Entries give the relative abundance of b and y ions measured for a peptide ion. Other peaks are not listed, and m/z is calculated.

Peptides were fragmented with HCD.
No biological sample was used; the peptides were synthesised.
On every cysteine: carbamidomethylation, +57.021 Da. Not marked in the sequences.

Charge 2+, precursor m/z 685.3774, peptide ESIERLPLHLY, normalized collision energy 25
182.081 0.02 y1;
295.165 0.10 y2;
432.224 0.12 y3;
456.277 0.02 y7²⁺;
538.298 1.00 b9²⁺;
577.340 0.02 y9²⁺;
594.840 0.76 b10²⁺;
615.310 0.03 b5;
620.856 0.05 y10²⁺;
642.361 0.08 y5;
728.394 0.10 b6;
755.445 0.02 y6;
911.546 0.03 y7;
938.531 0.32 b8;
1040.589 0.02 y8;
1075.589 0.11 b9

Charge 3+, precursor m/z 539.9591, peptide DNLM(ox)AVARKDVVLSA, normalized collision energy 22
177.087 0.98 y2;
230.077 0.47 b2;
290.171 0.09 y3;
343.161 0.09 b3;
479.788 0.05 y9²⁺;
490.197 0.07 b4;
529.322 0.02 y10²⁺;
561.234 0.05 b5;
564.840 0.19 y11²⁺;
615.319 0.07 b11²⁺;
638.358 0.58 y12²⁺;
660.302 0.05 b6;
664.853 0.28 b12²⁺;
694.900 1.00 y13²⁺;
721.395 0.93 b13²⁺;
764.911 0.47 b14²⁺

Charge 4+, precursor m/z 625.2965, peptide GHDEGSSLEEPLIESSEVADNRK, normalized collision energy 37
147.113 0.11 y1;
195.088 0.45 b2;
209.132 0.02 y3²⁺;
302.164 0.07 y5²⁺;
303.214 0.06 y2;
310.115 0.32 b3;
351.698 0.06 y6²⁺;
416.220 0.03 y7²⁺;
417.257 1.00 y3;
439.157 0.28 b4;
456.688 0.02 b9²⁺;
459.736 0.06 y8²⁺;
486.591 0.20 y13³⁺;
496.179 0.24 b5;
503.252 0.26 y9²⁺;
532.284 0.36 y4;
567.773 0.36 y10²⁺;
583.211 0.25 b6;
603.321 0.88 y5;
624.315 0.76 y11²⁺;
670.243 0.72 b7;
680.857 0.23 y12²⁺;
702.389 0.53 y6;
729.383 0.81 y13²⁺;
783.327 0.43 b8;
793.905 0.04 y14²⁺;
831.432 0.27 y7;
858.426 0.04 y15²⁺;
912.369 0.34 b9;
918.464 0.38 y8;
1005.496 0.80 y9;
1041.412 0.14 b10;
1134.539 0.84 y10;
1247.623 0.41 y11;
1360.707 0.08 y12;
1457.759 0.03 y13

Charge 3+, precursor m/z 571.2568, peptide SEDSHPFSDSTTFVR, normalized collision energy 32
175.119 0.16 y1;
211.132 0.02 y3²⁺;
217.082 0.47 b2;
261.655 0.04 y4²⁺;
274.187 0.16 y2;
332.109 0.05 b3;
421.256 0.41 y3;
501.694 0.04 b9²⁺;
522.303 0.72 y4;
545.210 0.02 b10²⁺;
556.200 0.15 b5;
578.785 0.18 y10²⁺;
623.351 0.32 y5;
647.315 0.12 y11²⁺;
653.253 0.04 b6;
690.831 0.08 y12²⁺;
710.383 0.36 y6;
748.344 0.61 y13²⁺;
800.321 0.06 b7;
812.866 0.12 y14²⁺;
825.410 0.16 y7;
887.353 0.04 b8;
912.442 0.26 y8;
1002.380 0.16 b9;
1059.510 0.15 y9;
1089.412 0.08 b10;
1156.563 1.00 y10

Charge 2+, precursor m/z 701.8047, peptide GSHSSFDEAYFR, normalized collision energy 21
175.119 0.04 y1;
282.120 0.26 b3;
322.187 0.04 y2;
369.152 0.22 b4;
456.184 0.08 b5;
485.251 0.04 y3;
556.288 0.06 y4;
603.252 0.05 b6;
629.778 1.00 y10²⁺;
673.294 0.09 y11²⁺;
685.330 0.15 y5;
718.279 0.11 b7;
800.357 0.11 y6;
847.322 0.04 b8;
918.359 0.04 b9;
947.426 0.15 y7;
1034.458 0.31 y8;
1081.422 0.04 b10;
1121.490 0.43 y9;
1228.491 0.02 b11

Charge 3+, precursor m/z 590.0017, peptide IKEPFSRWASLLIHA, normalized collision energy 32
227.114 0.94 y2;
242.186 0.28 b2;
340.198 0.14 y3;
371.229 0.38 b3;
453.282 0.04 y4;
558.303 0.01 b9²⁺;
566.366 0.01 y5;
577.327 0.02 y10²⁺;
601.819 0.03 b10²⁺;
650.862 0.05 y11²⁺;
653.398 0.03 y6;
658.362 0.11 b11²⁺;
699.388 1.00 y12²⁺;
714.904 0.16 b12²⁺;
763.909 0.60 y13²⁺;
771.446 0.04 b13²⁺;
827.957 0.16 y14²⁺;
910.515 0.01 y8;
1300.716 0.22 y11;
1315.716 0.02 b11;
1428.800 0.05 b12

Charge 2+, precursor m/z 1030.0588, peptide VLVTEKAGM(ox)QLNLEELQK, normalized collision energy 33
147.113 0.17 y1;
213.160 1.00 b2;
275.171 0.30 y2;
312.228 0.27 b3;
388.255 0.36 y3;
413.276 0.22 b4;
517.298 0.34 y4;
542.318 0.22 b5;
646.341 0.33 y5;
650.850 0.06 b12²⁺;
670.413 0.06 b6;
707.392 0.14 b13²⁺;
741.451 0.39 b7;
759.425 0.33 y6;
798.472 0.04 b8;
873.468 0.28 y7;
874.448 0.23 y15²⁺;
923.983 0.20 y16²⁺;
986.552 0.17 y8;
1114.610 0.07 y9;
1186.650 0.06 b11;
1300.693 0.06 b12;
1318.667 0.27 y11;
1389.704 0.25 y12;
1517.799 0.06 y13

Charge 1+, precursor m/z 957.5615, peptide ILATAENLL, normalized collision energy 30
132.102 0.03 y1;
227.175 1.00 b2;
245.186 0.11 y2;
298.213 0.70 b3;
359.229 0.06 y3;
399.260 0.51 b4;
470.297 0.40 b5;
599.340 0.48 b6;
660.356 0.11 y6;
713.383 0.96 b7;
826.467 0.81 b8

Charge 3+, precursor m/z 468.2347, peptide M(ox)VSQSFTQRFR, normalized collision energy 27
175.119 0.02 y1;
247.111 0.05 b2;
334.143 0.01 b3;
354.201 0.03 y5²⁺;
427.735 0.04 y6²⁺;
471.251 0.12 y7²⁺;
535.281 0.10 y8²⁺;
578.797 1.00 y9²⁺;
628.331 0.17 y10²⁺

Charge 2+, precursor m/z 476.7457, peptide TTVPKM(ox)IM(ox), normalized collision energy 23
166.053 0.04 y1;
203.103 0.21 b2;
302.171 0.03 b3;
326.164 0.11 y5²⁺;
375.698 0.17 y6²⁺;
426.173 0.01 y3;
554.268 0.02 y4;
651.320 1.00 y5;
750.389 0.22 y6;
787.438 0.02 b7

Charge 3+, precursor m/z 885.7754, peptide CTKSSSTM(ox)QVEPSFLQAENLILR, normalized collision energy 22
288.203 0.14 y2;
514.213 0.43 b9²⁺;
563.747 0.57 b10²⁺;
564.245 0.29 b5;
628.268 0.86 b11²⁺;
700.898 1.00 y12²⁺;
757.457 0.29 y6;
765.420 0.29 y13²⁺;
828.494 0.43 y7;
956.552 0.29 y8;
1069.636 0.14 y9;
1126.487 0.14 b10;
1255.529 0.43 b11;
1400.790 0.57 y12;
1529.832 0.14 y13